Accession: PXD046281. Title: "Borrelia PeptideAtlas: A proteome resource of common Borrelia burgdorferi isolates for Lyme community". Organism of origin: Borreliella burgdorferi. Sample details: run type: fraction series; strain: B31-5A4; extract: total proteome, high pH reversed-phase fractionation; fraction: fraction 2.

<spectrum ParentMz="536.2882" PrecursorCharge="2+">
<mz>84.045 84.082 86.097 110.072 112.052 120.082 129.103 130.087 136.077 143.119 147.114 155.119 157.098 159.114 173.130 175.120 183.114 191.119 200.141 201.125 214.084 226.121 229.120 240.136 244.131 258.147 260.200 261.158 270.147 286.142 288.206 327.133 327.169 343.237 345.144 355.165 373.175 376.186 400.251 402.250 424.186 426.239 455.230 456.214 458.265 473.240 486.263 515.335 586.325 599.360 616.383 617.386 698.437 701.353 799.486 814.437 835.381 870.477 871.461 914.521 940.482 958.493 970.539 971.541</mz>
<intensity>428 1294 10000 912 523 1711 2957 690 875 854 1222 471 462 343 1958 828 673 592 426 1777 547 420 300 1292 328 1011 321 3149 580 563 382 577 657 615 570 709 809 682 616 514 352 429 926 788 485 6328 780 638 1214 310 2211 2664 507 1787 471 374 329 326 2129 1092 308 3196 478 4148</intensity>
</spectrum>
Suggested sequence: ISGIDLPN(deam)NK
Confidence: 90%
Not ruled out: ISGIDLPNN(deam)K (confidence 10%)
The fragments leave the site open.
Elemental formula: C46H78N12O17 | Mass error: +1.0 ppm | Backbone bonds with an ion: 9 of 9
Labelled peaks for the leading candidate: Imm-K-NH3 = 84.082; Imm-L/I = 86.097; y(1)-H2O = 129.103; y(1)-NH3 = 130.087; y(1) = 147.114; a(2) = 173.130; b(2)-H2O = 183.114; b(2) = 201.125; ID internal = 229.120; b(3)-H2O = 240.136; y(2)-NH3 = 244.131; b(3) = 258.147; y(2) = 261.158; GID internal = 286.142; PN(deam)N internal = 327.133; SGID internal = 373.175; y(3) = 376.186; y(4)-H2O = 455.230; y(4)-NH3 = 456.214; a(5) = 458.265; y(4) = 473.240; b(5) = 486.263; y(5) = 586.325; y(6) = 701.353; y(7) = 814.437; y(8) = 871.461; y(9)-H2O = 940.482; y(9) = 958.493